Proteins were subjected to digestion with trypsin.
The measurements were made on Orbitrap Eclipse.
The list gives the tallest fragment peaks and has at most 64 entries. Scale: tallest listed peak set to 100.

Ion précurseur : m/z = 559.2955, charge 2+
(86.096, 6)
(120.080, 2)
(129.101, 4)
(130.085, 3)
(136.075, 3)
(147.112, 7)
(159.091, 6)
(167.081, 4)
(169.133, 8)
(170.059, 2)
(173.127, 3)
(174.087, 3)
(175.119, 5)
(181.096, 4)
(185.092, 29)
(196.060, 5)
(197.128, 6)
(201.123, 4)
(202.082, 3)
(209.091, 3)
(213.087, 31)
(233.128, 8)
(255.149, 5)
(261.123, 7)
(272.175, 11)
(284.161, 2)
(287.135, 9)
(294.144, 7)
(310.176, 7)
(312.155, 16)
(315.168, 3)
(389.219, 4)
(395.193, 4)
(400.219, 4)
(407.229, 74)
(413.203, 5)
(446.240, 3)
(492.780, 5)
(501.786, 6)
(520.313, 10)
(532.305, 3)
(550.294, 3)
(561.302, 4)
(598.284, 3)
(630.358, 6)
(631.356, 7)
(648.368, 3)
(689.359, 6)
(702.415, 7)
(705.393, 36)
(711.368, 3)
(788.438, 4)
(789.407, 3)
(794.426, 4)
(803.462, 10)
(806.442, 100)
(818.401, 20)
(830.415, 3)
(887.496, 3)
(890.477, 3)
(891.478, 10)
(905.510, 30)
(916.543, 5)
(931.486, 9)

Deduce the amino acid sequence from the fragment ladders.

For the precursor at m/z 559.2955 in charge state 2+, the neutral mass is 1116.576 Da.

y ladder from the C-terminus, baseline water + proton = 19.018:
y1 147.112: +128.094 = K
y2 310.176: +163.064 = Y
y3 407.229: +97.053 = P
y4 520.313: +113.084 = L/I
y5 648.368: +128.055 = Q
y6 705.393: +57.025 = G
y7 806.442: +101.049 = T
y8 905.510: +99.068 = V
Final y -> MH+: 212.07 = a gap that fits D + P (order open)

Reading the b ions from the N-terminus, with a proton (1.007) as the start:
b2 213.087: +212.080 = a gap that fits D + P (order open)
b3 312.155: +99.068 = V
b4 413.203: +101.048 = T
b6 598.284: +185.081 = a gap that fits A + N, or G + Q (order open)
b7 711.368: +113.084 = L/I
From the last b ion to the whole peptide (MH+ - H2O): 388.21 = an unread stretch

The steps fix [212.080]VTGQLPYK, where a mass stands for residues that they leave open. Read L as L or I.

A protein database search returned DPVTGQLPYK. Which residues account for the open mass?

- DP: calculated 212.080, observed 212.080
Its calculated mass is 1116.582 Da, and the precursor gives 1116.576.

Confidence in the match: 90%
Interpreted peaks:
| m/z | ion |
|---|---|
| 86.096 | L/I immonium |
| 129.101 | y1-H2O |
| 130.085 | y1-NH3 |
| 136.075 | Y immonium |
| 147.112 | y1 |
| 169.133 | PV-CO internal |
| 173.127 | VT-CO internal |
| 185.092 | a2 |
| 197.128 | PV internal |
| 201.123 | VT internal |
| 213.087 | b2 |
| 233.128 | PY-CO internal |
| 261.123 | PY internal |
| 284.161 | a3 |
| 287.135 | TGQ internal |
| 294.144 | b3-H2O |
| 310.176 | y2 |
| 312.155 | b3 |
| 389.219 | y3-H2O |
| 395.193 | b4-H2O |
| 400.219 | TGQL internal |
| 407.229 | y3 |
| 413.203 | b4 |
| 492.780 | y9-H2O^2 |
| 501.786 | y9^2 |
| 520.313 | y4 |
| 550.294 | precursor-H2O^2 |
| 598.284 | b6 |
| 648.368 | y5 |
| 705.393 | y6 |
| 711.368 | b7 |
| 788.438 | y7-H2O |
| 789.407 | y7-NH3 |
| 806.442 | y7 |
| 887.496 | y8-H2O |
| 905.510 | y8 |
Probable second peptide in the scan: NSLTGLSIGGAK, 2+, precursor 559.31. Ions: b2 202.082, b3 315.168, y8 702.415, y9 803.462, y10 916.543